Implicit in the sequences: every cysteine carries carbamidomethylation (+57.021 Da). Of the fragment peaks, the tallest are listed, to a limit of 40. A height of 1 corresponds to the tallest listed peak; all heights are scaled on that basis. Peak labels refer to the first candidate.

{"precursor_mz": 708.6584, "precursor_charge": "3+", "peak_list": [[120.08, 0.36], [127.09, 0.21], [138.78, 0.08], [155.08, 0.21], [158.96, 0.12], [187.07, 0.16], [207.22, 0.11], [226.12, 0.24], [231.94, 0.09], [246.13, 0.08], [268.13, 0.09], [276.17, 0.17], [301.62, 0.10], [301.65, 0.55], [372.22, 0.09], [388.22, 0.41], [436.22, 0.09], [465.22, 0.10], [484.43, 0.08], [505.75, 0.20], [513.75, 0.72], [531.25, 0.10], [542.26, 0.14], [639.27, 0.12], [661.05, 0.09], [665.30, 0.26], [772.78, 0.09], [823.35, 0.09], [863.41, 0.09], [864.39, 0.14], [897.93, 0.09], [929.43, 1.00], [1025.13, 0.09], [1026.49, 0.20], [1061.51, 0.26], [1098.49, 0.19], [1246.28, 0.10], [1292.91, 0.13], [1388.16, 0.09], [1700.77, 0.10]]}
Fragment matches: 388.22: y4, 929.43: y10, 465.22: y10^2, 1026.49: y11 +P, 513.75: y11^2, 542.26: y12^2 +G, 187.07: b2 +GE, 823.35: b10, 1098.49: b13 +FAG, 127.09: internal-GP-CO, 155.08: internal-GP, 226.12: internal-GPA, 268.13: internal-GPP[+15.9949], 436.22: internal-PP[+15.9949]GPA, 120.08: Imm-F
Peptide call: GESGPP[+15.9949]GPAGFAGPP[+15.9949]GADGQP[+15.9949]GAK, outside chance, 35% / none of these, favoured, 65%

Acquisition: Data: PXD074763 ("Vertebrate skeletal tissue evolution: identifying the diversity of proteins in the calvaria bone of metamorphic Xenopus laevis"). Species of origin: Xenopus laevis. Recorded for this sample: material: calvaria bone (frontoparietal); time: stage NF60 (metamorphic tadpole). The protein sample was treated with trypsin for digestion. MS instrument: Q Exactive HF-X. These are deconvoluted peaks, so an ion of higher charge, the precursor included, can appear at its 1+ m/z.